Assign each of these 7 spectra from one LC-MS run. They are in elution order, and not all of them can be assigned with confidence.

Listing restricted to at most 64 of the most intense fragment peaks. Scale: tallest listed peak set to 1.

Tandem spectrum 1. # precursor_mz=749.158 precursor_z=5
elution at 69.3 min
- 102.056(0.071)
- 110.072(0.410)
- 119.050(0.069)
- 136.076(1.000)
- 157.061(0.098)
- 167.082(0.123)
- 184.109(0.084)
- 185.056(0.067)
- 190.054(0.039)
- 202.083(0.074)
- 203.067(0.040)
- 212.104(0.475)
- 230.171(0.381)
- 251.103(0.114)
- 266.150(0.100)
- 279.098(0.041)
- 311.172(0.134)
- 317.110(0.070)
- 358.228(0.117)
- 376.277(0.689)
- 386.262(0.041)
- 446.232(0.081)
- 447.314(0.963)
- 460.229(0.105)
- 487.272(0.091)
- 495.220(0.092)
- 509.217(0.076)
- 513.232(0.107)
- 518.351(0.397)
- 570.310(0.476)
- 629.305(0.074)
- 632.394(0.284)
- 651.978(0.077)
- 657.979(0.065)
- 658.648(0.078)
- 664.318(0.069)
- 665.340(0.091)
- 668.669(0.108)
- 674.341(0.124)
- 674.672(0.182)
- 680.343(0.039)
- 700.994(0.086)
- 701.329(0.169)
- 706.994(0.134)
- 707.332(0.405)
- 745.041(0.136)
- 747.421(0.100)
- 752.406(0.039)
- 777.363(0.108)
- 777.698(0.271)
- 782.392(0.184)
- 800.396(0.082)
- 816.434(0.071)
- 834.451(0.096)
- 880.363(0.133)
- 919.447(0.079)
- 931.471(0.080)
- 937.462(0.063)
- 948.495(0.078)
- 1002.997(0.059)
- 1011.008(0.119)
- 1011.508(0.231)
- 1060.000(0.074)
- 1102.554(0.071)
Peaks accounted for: 376.277 (y1), 447.314 (y2), 518.351 (y3), 632.394 (y4), 747.421 (y5), 834.451 (y6), 948.495 (y7), 358.228 (b1), 487.272 (b2), 880.363 (b5), 509.217 (b6++), 1060.000 (b15++), 706.994 (b15+++), 777.363 (b17+++), 931.471 (y7-NH3), 570.310 (b3-H3PO4), 782.392 (b5-H3PO4), 919.447 (b6-H3PO4), 460.229 (b6-H3PO4++), 1011.008 (b15-H3PO4++), 184.109 (int PN-CO), 185.056 (int SD-H2O), 202.083 (int NS), 203.067 (int SD), 212.104 (int PN), 251.103 (int DY-CO), 279.098 (int DY), 311.172 (int PNV), 317.110 (int NSD), 513.232 (int PNVSD), 102.056 (imm E), 110.072 (imm H), 136.076 (imm Y), 230.171 (whole tag), 777.698 (b17+++ 13C), 1011.508 (b15-H3PO4++ 13C)
Proposed sequence: (tmt)-QET(ph)PDHPK(tmt)EGASSSEPNVSDYNSDNAAK(tmt) - 0.99
Elemental formula: C145[13C]12H245N39[15N]3O61P; Calculated mass: 3740.7412 Da; From protein: Diacylglycerol kinase gamma (Dgkg, Q91WG7); Observed mass: 3740.754 Da; Residues the ladder does not order: T3-D5, P7-E15, P16-N17, V18-Y21

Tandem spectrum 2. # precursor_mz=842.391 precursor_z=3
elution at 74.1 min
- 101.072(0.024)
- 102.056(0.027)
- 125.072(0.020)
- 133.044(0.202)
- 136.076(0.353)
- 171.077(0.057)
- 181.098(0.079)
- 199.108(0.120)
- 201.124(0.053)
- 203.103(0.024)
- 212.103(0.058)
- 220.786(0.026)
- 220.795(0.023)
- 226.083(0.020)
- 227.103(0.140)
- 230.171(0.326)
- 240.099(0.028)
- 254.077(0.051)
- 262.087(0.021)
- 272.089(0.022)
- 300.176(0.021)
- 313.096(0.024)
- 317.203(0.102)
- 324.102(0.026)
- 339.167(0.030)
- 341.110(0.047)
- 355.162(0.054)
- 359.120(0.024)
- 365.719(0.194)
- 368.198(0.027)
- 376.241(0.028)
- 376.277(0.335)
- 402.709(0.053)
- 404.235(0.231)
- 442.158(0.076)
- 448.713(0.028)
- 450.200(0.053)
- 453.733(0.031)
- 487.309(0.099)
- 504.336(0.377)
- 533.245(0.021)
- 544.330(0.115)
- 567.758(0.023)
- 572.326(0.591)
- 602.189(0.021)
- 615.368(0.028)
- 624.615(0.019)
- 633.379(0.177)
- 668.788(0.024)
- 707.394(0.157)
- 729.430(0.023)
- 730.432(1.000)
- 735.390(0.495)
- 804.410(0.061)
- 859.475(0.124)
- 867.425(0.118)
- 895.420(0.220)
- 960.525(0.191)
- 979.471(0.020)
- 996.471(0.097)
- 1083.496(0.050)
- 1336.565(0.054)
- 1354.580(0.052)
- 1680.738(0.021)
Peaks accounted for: 376.277 (y1), 504.336 (y2), 633.379 (y3), 730.432 (y4), 365.719 (y4++), 859.475 (y5), 960.525 (y6), 317.203 (b1), 404.235 (b2), 572.326 (b4), 735.390 (b5), 895.420 (b6), 996.471 (b7), 1083.496 (b8), 487.309 (y2-NH3), 615.368 (y3-H2O), 1354.580 (b11-H3PO4), 376.241 (a2), 544.330 (a4), 707.394 (a5), 867.425 (a6), 199.108 (int EP-CO), 227.103 (int EP), 262.087 (int C(cam)T), 324.102 (int YC(cam)), 355.162 (int PEQ), 101.072 (imm Q), 102.056 (imm E), 133.044 (imm C(cam)), 136.076 (imm Y), 230.171 (whole tag)
Proposed sequence: (tmt)-SSPAYC(cam)TSSS(ph)DITEPEQK(tmt) - 0.45; or (tmt)-SSPAYC(cam)TSS(ph)SDITEPEQK(tmt) - 0.40; or (tmt)-SSPAYC(cam)TS(ph)SSDITEPEQK(tmt) - 0.10
From protein: Ras/Rap GTPase-activating protein SynGAP (Syngap1, F6SEU4); Observed mass: 2524.151 Da

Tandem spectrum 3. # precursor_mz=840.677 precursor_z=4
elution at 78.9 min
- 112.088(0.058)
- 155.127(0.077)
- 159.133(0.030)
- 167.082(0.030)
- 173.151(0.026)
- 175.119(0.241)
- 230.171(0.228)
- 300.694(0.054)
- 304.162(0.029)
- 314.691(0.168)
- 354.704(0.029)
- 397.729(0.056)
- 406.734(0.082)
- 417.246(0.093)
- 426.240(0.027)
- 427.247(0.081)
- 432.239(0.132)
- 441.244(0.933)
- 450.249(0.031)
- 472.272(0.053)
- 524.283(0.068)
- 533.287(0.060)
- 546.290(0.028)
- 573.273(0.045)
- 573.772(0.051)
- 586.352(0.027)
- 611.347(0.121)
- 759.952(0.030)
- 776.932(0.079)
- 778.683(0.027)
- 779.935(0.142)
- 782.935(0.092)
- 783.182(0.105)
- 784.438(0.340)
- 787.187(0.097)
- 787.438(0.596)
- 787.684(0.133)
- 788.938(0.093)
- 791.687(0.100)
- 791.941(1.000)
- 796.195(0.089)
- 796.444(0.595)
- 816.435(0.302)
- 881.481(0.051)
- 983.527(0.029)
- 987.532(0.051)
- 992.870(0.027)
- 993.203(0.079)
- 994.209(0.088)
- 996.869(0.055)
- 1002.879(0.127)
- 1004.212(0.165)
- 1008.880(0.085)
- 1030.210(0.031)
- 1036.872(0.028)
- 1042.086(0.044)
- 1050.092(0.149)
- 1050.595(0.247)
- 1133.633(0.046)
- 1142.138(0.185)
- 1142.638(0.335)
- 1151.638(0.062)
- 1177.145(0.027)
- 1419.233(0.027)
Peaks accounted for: 175.119 (y1), 304.162 (y2), 417.246 (y3), 546.290 (y4), 759.952 (y8++), 472.272 (b4), 314.691 (b5++), 406.734 (b7++), 1050.092 (y14-H3PO4++), 1142.138 (y16-H3PO4++), 611.347 (b5-NH3), 354.704 (b6-NH3++), 397.729 (b7-H2O++), 881.481 (b8-H3PO4), 441.244 (b8-H3PO4++), 533.287 (b10-H3PO4++), 573.273 (b10-H2O++), 112.088 (imm R-NH3), 230.171 (whole tag), 573.772 (b10-H2O++ 13C), 1050.595 (y14-H3PO4++ 13C), 1142.638 (y16-H3PO4++ 13C)
Proposed sequence: (tmt)-AGGGRPSS(ph)PSPSVVS(ph)EK(tmt)EK(tmt)EELER - 0.35; or (tmt)-AGGGRPSS(ph)PSPS(ph)VVSEK(tmt)EK(tmt)EELER - 0.30; or (tmt)-AGGGRPSS(ph)PS(ph)PSVVSEK(tmt)EK(tmt)EELER - 0.15; or another sequence or form - 0.20
Observed mass: 3358.679 Da

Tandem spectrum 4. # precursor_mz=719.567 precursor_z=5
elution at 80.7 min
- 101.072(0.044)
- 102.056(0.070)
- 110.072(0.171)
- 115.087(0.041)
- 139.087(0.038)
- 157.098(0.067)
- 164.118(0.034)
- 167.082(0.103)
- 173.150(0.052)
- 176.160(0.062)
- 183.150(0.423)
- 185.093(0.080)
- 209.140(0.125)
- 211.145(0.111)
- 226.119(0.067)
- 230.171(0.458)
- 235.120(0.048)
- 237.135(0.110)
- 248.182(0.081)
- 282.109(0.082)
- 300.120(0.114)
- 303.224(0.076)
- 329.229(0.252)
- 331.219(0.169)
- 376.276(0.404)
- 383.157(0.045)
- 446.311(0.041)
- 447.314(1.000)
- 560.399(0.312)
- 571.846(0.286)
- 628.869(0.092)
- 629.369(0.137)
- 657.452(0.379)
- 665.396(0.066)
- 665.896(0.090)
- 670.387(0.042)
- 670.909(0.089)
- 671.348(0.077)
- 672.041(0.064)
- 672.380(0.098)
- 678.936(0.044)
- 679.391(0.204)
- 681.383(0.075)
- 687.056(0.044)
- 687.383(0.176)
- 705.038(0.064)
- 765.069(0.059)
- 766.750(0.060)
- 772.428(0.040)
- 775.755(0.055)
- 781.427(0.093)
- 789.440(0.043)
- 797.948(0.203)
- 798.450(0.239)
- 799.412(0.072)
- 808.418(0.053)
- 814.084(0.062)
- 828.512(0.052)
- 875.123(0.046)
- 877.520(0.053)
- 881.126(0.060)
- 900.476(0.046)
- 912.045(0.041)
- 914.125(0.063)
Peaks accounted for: 376.276 (y1), 447.314 (y2), 560.399 (y3), 657.452 (y4), 329.229 (y4++), 331.219 (b1), 571.846 (b6++), 628.869 (b7++), 679.391 (b8++), 670.387 (b8-H2O++), 797.948 (b11-H3PO4++), 303.224 (a1), 157.098 (int PS-CO), 167.082 (int PS-H2O), 183.150 (int PI-CO), 185.093 (int PS), 211.145 (int PI), 282.109 (int PSD-H2O), 300.120 (int PSD), 102.056 (imm E), 230.171 (whole tag), 629.369 (b7++ 13C), 798.450 (b11-H3PO4++ 13C)
Proposed sequence: (tmt)-TPEK(tmt)LDNTPAS(ph)PPRS(ph)PTEPSDTPIAK(tmt) - 0.40; or (tmt)-TPEK(tmt)LDNT(ph)PASPPRS(ph)PTEPSDTPIAK(tmt) - 0.10; or (tmt)-TPEK(tmt)LDNTPAS(ph)PPRSPTEPSDT(ph)PIAK(tmt) - 0.10; or (tmt)-TPEK(tmt)LDNTPAS(ph)PPRSPTEPS(ph)DTPIAK(tmt) - 0.10; or another sequence or form - 0.30
Observed mass: 3592.799 Da

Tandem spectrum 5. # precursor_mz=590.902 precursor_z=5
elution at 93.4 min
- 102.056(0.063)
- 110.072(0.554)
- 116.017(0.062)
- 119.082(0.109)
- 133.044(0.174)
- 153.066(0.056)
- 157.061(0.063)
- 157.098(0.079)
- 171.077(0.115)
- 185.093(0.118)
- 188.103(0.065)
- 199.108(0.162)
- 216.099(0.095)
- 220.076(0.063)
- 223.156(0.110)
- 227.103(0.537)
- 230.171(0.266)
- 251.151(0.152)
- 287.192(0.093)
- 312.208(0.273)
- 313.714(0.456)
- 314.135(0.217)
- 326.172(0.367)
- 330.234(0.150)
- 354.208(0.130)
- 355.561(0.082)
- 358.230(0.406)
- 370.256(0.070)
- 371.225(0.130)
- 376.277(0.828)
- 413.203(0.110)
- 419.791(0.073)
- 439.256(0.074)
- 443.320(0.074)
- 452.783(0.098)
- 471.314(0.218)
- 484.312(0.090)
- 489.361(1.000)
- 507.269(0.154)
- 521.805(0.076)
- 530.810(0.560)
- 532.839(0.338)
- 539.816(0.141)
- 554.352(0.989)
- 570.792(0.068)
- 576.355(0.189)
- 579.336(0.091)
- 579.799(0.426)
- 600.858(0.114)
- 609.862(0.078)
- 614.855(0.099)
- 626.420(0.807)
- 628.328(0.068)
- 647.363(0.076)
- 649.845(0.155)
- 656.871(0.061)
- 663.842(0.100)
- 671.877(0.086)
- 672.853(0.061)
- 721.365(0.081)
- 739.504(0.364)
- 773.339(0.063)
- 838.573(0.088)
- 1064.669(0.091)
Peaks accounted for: 376.277 (y1), 489.361 (y2), 626.420 (y3), 313.714 (y3++), 739.504 (y4), 370.256 (y4++), 838.573 (y5), 419.791 (y5++), 484.312 (y6++), 1064.669 (y7), 532.839 (y7++), 355.561 (y7+++), 576.355 (y8++), 287.192 (b1), 358.230 (b2), 471.314 (b3), 647.363 (y9-H2O++), 554.352 (b4-H3PO4), 452.783 (b7-H3PO4++), 579.799 (b9-H3PO4++), 628.328 (b10-H3PO4++), 663.842 (b11-H3PO4++), 330.234 (a2), 443.320 (a3), 157.098 (int SP-CO), 185.093 (int SP), 188.103 (int NT-CO), 199.108 (int PE-CO), 216.099 (int NT), 223.156 (int IH-CO), 227.103 (int PE), 251.151 (int IH), 314.135 (int SPE), 326.172 (int PEV), 413.203 (int SPEV), 439.256 (int PEVI), 102.056 (imm E), 110.072 (imm H), 133.044 (imm C(cam)), 230.171 (whole tag)
Proposed sequence: (tmt)-GAIT(ph)PPRSS(ph)PANTC(cam)SPEVIHLK(tmt) - 0.80; or (tmt)-GAIT(ph)PPRS(ph)SPANTC(cam)SPEVIHLK(tmt) - 0.15
From protein: Diacylglycerol kinase beta (Dgkb, Q6NS52); Observed mass: 2949.474 Da

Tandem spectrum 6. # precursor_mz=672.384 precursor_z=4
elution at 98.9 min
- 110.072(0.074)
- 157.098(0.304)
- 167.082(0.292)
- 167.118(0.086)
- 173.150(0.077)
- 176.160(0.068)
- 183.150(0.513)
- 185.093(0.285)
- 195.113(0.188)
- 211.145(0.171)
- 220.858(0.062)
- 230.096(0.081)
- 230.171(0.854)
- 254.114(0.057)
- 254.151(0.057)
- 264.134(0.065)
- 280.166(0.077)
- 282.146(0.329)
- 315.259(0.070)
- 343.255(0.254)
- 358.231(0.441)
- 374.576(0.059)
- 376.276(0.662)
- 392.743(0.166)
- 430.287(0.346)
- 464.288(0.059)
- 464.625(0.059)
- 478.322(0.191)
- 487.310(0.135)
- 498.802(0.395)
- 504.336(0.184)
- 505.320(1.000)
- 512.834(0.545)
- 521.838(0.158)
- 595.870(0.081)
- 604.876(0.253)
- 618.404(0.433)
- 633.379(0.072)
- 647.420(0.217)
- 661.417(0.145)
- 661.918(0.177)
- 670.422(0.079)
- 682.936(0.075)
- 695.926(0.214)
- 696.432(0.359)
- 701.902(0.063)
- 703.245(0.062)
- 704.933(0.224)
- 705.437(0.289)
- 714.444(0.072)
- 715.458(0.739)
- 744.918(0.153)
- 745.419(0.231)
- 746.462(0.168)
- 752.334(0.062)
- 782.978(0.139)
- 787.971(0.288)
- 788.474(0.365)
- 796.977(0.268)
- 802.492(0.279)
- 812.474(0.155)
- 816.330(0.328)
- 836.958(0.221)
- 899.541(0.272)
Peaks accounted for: 376.276 (y1), 505.320 (y2), 618.404 (y3), 715.458 (y4), 358.231 (y4++), 802.492 (y5), 899.541 (y6), 498.802 (y7++), 343.255 (b1), 430.287 (b2), 478.322 (b5++), 487.310 (y2-H2O), 392.743 (y5-H2O++), 512.834 (b6-H3PO4++), 604.876 (b8-H3PO4++), 661.417 (b9-H3PO4++), 704.933 (b10-H3PO4++), 744.918 (b10-H2O++), 796.977 (b12-H3PO4++), 836.958 (b12-H2O++), 315.259 (a1), 157.098 (int SP-CO), 167.082 (int SP-H2O), 167.118 (int PP-CO), 183.150 (int PI-CO), 185.093 (int SP), 195.113 (int PP), 211.145 (int PI), 264.134 (int PSP-H2O), 282.146 (int PSP), 230.171 (whole tag), 661.918 (b9-H3PO4++ 13C), 705.437 (b10-H3PO4++ 13C), 745.419 (b10-H2O++ 13C)
Proposed sequence: (tmt)-LSPAK(tmt)S(ph)PSLSPSPPSPIEK(tmt) - 0.80; or (tmt)-LSPAK(tmt)SPS(ph)LSPSPPSPIEK(tmt) - 0.15; or (tmt)-LSPAK(tmt)SPSLS(ph)PSPPSPIEK(tmt) - 0.05
From protein: Microtubule-associated protein 1B (Map1b, P14873); Observed mass: 2685.507 Da

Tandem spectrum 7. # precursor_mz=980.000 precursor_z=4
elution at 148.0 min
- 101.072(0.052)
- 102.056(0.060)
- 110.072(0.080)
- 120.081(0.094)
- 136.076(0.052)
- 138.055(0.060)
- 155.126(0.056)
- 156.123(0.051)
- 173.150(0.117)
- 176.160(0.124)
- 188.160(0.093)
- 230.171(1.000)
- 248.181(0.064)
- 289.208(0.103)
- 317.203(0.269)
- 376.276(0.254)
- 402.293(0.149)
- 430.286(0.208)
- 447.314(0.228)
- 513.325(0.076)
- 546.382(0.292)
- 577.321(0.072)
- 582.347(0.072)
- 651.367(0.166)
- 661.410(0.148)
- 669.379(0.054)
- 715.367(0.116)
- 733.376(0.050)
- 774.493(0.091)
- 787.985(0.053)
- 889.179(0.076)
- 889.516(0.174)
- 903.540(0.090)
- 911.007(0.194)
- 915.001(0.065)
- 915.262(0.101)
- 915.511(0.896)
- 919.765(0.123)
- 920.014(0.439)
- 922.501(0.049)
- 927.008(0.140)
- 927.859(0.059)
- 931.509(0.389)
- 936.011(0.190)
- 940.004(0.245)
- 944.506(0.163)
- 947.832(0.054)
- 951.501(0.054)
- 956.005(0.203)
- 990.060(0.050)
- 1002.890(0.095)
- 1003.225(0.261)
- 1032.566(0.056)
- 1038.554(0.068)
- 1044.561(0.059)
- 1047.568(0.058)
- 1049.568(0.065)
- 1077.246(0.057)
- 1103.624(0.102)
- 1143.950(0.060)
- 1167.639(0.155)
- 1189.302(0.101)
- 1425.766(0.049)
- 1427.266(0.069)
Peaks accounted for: 376.276 (y1), 447.314 (y2), 546.382 (y3), 661.410 (y4), 774.493 (y5), 903.540 (y6), 1103.624 (y8), 990.060 (y13++), 1047.568 (y14++), 317.203 (b1), 430.286 (b2), 577.321 (b3), 513.325 (b3-CH4SO), 733.376 (b5-H3PO4), 289.208 (a1), 402.293 (a2), 102.056 (imm E), 120.081 (imm F), 230.171 (whole tag)
Proposed sequence: (tmt)-SLM(ox)SS(ph)PEDLT(ph)K(tmt)DFEELK(tmt)AEEIDVAK(tmt) - 0.65; or (tmt)-SLM(ox)S(ph)SPEDLT(ph)K(tmt)DFEELK(tmt)AEEIDVAK(tmt) - 0.20; or (tmt)-SLM(ox)S(ph)S(ph)PEDLTK(tmt)DFEELK(tmt)AEEIDVAK(tmt) - 0.15
From protein: Microtubule-associated protein 1B (Map1b, P14873); Observed mass: 3915.971 Da

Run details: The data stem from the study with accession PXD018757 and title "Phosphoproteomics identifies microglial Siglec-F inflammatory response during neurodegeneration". The specimen is from Mus musculus. Urea lysis, trypsin digestion, TMT 6/10-plex labelling, pTyr IP plus IMAC, pSer/pThr motif IP, high-pH fractionation, Fe-NTA; nanoLC-MS/MS on Q Exactive Plus/HF-X Orbitrap, HCD. Experimental condition: method: TMT labelled, phosphopeptide enrichment, LC-MS/MS. Cleaved with trypsin. For these spectra the fragmentation method was HCD.